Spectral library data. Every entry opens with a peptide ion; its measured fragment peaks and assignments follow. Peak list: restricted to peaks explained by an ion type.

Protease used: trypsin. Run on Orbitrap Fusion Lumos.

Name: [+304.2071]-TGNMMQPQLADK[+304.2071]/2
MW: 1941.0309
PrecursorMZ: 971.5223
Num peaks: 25
305.21 11 tag ion
339.20 3 int PQL
406.26 14 b1
451.32 44 y1
463.28 5 b2
525.27 7 int PQLAD
549.33 4 a3
566.35 16 y2
577.33 22 b3
637.38 24 y3
680.37 11 a4
708.36 27 b4
750.46 18 y4
811.41 7 a5
839.41 36 b5
963.01 11 parent-NH3++
967.46 76 b6
975.58 100 y6
1086.61 8 y7-NH3
1103.65 6 y7
1192.58 9 b8
1234.68 5 y8
1305.66 10 b9
1376.69 6 b10
1491.72 11 b11
Conf.: 99%

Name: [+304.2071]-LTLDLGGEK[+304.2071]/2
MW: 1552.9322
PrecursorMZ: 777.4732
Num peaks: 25
305.21 38 tag ion
390.30 18 a1
418.30 60 b1
451.32 46 y1
519.35 35 b2
562.35 5 y2-H2O
580.36 12 y2
632.43 16 b3
637.38 24 y3
677.38 14 y4-NH3
694.41 55 y4
747.46 100 b4
768.46 20 parent-H2O++
807.49 60 y5
832.54 6 a5
860.54 28 b5
904.50 5 y6-H2O
905.48 10 y6-NH3
917.56 21 b6
922.51 28 y6
974.58 9 b7
1035.60 16 y7
1075.63 7 a8
1103.63 24 b8
1136.65 36 y8
Conf.: 99%